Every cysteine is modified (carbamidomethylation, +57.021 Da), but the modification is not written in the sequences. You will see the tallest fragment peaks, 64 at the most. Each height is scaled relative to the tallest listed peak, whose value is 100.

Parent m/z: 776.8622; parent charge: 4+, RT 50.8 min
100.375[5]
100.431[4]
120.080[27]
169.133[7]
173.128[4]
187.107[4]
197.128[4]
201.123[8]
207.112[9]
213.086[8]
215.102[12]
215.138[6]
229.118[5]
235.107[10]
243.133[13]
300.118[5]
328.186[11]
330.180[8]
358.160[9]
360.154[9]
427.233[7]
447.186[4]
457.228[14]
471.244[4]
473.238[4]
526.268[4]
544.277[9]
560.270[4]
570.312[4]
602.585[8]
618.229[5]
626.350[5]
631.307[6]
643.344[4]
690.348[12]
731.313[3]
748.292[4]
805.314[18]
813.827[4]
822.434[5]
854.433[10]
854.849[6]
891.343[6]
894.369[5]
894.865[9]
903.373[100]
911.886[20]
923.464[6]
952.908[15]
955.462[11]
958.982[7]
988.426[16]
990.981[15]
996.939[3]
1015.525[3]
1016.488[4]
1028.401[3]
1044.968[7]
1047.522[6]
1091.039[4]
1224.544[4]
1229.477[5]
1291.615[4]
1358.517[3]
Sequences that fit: unidentified

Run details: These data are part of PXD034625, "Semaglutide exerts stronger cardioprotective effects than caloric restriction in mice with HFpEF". Sample from Mus musculus. The sample: material: blood plasma. enzyme=trypsin. Fragmentation method: HCD.